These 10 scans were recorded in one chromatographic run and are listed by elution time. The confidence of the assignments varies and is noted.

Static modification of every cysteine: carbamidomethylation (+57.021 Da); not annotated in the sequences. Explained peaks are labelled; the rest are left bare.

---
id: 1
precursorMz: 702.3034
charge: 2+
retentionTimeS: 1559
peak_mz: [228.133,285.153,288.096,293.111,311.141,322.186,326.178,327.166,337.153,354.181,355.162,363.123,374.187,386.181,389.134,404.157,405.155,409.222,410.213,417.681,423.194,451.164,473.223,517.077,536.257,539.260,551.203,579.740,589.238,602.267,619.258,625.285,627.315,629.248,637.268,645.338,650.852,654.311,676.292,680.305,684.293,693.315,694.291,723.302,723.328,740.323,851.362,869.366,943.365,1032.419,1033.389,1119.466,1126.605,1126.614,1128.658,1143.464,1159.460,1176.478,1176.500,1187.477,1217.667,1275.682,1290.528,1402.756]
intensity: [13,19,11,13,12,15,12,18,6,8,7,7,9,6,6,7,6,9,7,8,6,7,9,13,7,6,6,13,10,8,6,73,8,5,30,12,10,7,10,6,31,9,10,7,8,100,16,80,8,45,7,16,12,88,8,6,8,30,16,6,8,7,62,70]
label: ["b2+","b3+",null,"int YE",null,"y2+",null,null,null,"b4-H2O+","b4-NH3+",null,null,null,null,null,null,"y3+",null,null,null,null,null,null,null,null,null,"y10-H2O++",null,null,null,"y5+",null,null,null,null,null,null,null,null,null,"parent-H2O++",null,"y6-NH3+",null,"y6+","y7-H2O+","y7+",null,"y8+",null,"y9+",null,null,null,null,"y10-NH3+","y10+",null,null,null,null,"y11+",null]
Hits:
1. INGSYEN(deam)SESFR	0.99
Modified residues: deamidation on N7; Order taken from the database: S8-E9, F11-R12

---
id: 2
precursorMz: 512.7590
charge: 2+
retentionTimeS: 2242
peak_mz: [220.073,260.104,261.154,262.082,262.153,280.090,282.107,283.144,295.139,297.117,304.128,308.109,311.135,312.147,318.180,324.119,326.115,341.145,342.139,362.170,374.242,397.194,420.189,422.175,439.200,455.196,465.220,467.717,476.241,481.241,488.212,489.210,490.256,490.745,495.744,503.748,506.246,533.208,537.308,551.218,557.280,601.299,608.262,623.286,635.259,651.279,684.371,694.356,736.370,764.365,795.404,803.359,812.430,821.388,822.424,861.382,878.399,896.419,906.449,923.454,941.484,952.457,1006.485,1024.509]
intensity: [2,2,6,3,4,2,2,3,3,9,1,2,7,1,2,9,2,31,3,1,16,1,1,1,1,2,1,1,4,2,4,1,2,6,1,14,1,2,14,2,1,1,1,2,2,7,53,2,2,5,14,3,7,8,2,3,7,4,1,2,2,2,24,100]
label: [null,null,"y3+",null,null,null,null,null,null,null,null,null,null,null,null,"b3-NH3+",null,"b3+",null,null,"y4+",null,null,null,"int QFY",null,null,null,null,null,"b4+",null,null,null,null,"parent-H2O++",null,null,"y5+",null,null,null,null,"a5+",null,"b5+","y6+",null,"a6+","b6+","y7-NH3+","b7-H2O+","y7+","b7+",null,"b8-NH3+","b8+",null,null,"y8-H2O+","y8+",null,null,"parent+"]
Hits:
1. T(-h2o)EQFYLGGK	0.75
2. TE(-h2o)QFYLGGK	0.10

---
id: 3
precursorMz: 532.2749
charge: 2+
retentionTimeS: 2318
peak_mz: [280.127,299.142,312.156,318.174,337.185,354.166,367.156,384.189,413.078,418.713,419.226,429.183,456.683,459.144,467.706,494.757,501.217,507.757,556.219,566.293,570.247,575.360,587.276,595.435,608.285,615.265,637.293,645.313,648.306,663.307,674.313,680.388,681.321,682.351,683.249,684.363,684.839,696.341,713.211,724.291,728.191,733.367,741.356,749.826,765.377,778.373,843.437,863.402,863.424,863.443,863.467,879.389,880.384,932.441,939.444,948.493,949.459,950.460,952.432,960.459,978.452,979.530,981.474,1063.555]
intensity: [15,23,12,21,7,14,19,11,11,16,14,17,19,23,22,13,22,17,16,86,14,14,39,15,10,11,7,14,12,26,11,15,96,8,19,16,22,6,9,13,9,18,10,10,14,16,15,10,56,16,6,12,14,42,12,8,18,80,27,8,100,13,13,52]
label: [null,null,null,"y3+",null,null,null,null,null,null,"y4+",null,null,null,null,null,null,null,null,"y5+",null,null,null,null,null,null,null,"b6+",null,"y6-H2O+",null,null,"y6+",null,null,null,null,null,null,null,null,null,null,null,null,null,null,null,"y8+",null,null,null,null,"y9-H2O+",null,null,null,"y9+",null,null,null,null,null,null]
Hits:
1. ISS(-h2o)IDFTGNK	0.80

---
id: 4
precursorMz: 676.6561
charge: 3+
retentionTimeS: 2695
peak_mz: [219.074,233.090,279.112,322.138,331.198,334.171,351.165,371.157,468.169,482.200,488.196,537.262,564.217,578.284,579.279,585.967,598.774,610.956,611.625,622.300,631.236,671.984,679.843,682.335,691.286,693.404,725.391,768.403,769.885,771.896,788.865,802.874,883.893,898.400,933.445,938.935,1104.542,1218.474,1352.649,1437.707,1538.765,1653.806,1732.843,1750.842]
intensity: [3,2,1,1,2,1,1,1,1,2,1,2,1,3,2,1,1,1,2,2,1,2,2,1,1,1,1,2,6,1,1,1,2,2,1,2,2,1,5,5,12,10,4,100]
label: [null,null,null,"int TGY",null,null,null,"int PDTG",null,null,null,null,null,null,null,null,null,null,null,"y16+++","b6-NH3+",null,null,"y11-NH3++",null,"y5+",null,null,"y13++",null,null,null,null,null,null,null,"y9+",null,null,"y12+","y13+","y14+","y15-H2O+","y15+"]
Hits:
1. YNPDTGYLN(-nh3)GEQYNIRK	0.20
2. YNPDTGYLNGEQ(-nh3)YNIRK	0.15

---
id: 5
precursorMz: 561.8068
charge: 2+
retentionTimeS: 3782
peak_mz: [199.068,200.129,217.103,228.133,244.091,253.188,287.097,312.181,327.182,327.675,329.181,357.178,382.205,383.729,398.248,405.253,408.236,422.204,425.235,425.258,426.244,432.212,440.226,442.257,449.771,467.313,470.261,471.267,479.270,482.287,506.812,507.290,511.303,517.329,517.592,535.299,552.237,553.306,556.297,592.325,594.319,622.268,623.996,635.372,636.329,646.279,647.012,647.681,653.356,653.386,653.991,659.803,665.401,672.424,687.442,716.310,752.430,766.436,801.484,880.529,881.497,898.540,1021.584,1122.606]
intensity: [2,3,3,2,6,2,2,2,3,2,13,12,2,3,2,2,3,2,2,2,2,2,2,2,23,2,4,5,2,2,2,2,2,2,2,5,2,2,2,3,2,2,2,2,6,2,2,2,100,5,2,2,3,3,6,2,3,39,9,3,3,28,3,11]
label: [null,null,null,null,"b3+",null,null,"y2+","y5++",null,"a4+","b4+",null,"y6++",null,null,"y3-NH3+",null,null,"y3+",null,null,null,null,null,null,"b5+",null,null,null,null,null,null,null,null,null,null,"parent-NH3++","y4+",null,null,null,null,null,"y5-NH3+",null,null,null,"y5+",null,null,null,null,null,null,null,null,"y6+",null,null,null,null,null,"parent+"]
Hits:
1. N(deam)GAILPMLHR	0.95
Modified residues: deamidation on N1; Order taken from the database: N1-A3, H9-R10

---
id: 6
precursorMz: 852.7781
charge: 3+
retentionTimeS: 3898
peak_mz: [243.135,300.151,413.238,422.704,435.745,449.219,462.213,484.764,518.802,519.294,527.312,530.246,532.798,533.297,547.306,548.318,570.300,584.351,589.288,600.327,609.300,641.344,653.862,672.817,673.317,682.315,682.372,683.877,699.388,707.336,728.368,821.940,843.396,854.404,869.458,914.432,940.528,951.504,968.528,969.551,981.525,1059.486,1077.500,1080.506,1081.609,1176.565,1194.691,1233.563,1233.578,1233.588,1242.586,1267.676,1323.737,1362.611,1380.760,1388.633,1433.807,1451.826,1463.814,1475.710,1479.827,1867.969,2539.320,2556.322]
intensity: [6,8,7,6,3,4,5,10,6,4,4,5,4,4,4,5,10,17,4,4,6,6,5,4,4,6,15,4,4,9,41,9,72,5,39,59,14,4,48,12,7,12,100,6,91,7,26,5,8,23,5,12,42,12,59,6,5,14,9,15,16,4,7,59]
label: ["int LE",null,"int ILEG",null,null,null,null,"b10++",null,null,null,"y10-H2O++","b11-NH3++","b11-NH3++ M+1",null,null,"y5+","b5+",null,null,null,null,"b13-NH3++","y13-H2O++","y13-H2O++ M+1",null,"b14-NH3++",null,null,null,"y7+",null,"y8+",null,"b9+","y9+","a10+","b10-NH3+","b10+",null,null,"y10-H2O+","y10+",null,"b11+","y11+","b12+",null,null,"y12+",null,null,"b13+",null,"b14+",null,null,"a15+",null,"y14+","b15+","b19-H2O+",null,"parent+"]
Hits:
1. RNTLVNGGGVILEGVYADGTPNT(-h2o)TR	0.40
2. RNTLVNGGGVILEGVYADGTPNTT(-h2o)R	0.40
3. RNTLVNGGGVILEGVYADGT(-h2o)PNTTR	0.05

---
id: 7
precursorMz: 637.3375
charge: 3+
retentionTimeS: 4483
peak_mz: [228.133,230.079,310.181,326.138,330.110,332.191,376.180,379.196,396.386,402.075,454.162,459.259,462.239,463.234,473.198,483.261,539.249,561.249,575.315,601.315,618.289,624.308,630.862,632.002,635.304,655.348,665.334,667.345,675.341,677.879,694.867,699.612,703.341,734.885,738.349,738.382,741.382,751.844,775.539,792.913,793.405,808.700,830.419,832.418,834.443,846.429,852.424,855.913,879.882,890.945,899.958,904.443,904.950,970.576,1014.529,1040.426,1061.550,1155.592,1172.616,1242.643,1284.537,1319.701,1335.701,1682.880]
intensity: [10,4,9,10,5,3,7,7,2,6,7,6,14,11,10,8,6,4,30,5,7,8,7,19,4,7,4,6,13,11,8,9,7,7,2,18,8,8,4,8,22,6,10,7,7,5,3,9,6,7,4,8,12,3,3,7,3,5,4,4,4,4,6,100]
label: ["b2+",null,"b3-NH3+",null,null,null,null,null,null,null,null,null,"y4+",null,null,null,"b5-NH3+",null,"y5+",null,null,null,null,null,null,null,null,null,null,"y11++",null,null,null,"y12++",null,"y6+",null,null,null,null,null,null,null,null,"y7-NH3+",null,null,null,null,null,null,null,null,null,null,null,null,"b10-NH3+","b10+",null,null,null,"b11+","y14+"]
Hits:
1. LNVN(deam)NLFDKIYIAESR	0.45
2. LNVNN(deam)LFDKIYIAESR	0.15
3. LN(deam)VNNLFDKIYIAESR	0.10

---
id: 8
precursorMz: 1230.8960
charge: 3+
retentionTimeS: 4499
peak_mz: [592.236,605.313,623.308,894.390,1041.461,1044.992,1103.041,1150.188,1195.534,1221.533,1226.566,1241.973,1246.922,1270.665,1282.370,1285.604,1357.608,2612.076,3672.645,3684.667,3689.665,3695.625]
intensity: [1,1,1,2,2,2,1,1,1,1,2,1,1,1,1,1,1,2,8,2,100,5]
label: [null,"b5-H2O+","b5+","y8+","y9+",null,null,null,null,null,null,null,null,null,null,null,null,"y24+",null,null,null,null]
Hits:
1. LNFTFTVQKPEYDN(deam)FTGTNADGSTFDFNGNTAR	0.15
2. LNFTFTVQKPEYDNFTGTN(deam)ADGSTFDFNGNTAR	0.15
3. LNFTFTVQKPEYDNFTGTNADGSTFDFN(deam)GNTAR	0.10
4. LNFTFTVQKPEYDNFTGTNADGSTFDFNGNTAR selected as M+1	0.05

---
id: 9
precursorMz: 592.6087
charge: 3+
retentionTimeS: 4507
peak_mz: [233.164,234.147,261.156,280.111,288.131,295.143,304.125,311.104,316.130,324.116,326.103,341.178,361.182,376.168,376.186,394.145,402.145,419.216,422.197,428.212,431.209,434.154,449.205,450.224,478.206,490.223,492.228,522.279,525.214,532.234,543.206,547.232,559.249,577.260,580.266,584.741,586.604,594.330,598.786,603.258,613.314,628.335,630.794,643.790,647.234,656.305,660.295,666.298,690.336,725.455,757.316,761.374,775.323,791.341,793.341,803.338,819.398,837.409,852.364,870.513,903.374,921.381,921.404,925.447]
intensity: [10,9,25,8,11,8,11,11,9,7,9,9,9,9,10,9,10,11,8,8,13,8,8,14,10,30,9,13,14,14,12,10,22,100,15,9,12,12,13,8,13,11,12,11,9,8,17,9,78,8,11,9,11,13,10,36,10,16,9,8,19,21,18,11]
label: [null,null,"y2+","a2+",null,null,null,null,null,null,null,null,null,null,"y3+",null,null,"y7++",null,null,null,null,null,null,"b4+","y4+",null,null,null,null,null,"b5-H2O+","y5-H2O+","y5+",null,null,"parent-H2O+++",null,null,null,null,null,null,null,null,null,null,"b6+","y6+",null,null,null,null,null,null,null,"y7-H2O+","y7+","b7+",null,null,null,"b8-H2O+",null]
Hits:
1. CFIGSTWSFISNN(deam)NK	0.80
2. CFIGSTWSFISN(deam)NNK	0.10
3. CFIGSTWSFISNNN(deam)K	0.10

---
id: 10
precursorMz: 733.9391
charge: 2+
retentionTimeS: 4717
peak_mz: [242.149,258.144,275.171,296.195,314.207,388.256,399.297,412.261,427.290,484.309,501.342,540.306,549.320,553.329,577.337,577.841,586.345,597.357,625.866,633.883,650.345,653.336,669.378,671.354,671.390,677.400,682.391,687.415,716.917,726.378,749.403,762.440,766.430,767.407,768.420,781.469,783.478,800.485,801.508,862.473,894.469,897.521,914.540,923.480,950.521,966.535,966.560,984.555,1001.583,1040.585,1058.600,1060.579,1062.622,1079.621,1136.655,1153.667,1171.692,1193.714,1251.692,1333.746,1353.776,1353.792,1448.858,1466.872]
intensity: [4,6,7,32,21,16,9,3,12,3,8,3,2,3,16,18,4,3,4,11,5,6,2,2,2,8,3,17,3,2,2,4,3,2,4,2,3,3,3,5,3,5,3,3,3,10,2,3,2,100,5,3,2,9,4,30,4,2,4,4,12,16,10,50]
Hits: unknown

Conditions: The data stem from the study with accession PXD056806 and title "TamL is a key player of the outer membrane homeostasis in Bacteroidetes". Organism(s): Flavobacterium johnsoniae. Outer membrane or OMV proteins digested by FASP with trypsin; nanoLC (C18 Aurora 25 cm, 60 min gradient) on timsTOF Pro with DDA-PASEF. Recorded for this sample: medium: CYE medium. The digesting enzyme was trypsin. Run on timsTOF Pro.